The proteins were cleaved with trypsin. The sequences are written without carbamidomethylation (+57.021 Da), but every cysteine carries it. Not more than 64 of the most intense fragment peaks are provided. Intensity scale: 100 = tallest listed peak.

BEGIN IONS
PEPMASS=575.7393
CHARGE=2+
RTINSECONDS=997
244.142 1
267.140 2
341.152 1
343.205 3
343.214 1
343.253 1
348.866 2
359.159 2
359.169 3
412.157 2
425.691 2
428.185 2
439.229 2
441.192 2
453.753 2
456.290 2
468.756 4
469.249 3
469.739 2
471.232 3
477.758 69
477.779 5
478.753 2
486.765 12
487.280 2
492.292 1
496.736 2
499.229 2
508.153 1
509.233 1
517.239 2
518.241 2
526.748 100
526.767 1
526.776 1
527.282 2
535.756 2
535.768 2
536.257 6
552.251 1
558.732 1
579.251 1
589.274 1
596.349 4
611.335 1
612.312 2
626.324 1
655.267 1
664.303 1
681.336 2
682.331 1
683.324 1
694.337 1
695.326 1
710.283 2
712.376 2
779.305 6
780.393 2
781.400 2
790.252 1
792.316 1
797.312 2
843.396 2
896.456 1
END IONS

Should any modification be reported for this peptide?
Yes, the peptide has phosphorylation on S4 and phosphorylation on S7.

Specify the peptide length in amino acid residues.
It has 9 residues.

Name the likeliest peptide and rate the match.
RSDS[+79.9663]AIS[+79.9663]VR
Certainty: 0.99

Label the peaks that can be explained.
441.192 y3; 792.316 y6; 244.142 b2; 359.169 b3; 710.283 b6; 343.205 y3-H3PO4; 456.290 y4-H3PO4; 536.257 y4-H2O; 694.337 y6-H3PO4; 341.152 b3-H2O; 428.185 b4-H3PO4; 508.153 b4-H2O; 499.229 b5-H3PO4; 612.312 b6-H3PO4; 779.305 b7-H3PO4; 526.748 p-H3PO4^2

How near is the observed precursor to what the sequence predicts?
That is an error of +5.2 ppm, since the calculated m/z is 575.7363.